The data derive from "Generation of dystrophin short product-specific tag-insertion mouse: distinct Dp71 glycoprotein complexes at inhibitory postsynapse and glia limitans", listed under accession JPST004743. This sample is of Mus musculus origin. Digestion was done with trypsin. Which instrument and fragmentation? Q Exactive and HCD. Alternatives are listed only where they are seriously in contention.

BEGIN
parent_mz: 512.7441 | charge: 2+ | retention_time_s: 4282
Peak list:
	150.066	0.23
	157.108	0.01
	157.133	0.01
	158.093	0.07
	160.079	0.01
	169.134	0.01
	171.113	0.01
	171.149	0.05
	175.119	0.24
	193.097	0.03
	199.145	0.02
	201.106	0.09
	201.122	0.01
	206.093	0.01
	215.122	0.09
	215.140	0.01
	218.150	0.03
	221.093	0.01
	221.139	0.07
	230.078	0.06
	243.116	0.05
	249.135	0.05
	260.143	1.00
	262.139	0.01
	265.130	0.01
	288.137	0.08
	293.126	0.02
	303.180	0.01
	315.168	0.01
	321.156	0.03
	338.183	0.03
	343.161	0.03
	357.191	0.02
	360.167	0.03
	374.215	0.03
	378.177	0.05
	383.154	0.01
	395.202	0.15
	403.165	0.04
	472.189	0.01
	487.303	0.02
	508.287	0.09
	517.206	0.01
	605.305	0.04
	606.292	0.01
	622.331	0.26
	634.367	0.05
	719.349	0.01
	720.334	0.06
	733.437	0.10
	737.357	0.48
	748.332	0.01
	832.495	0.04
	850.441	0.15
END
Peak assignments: 175.119 y1 | 338.183 y2 | 622.331 y5 | 737.357 y6 | 288.137 b2 | 403.165 b3 | 157.108 y1-H2O | 158.093 y1-NH3 | 321.156 y2-NH3 | 605.305 y5-NH3 | 719.349 y6-H2O | 720.334 y6-NH3 | 260.143 a2
Interpretation: WTDGNLYR 0.80
Precursor neutral mass: 1023.474 Da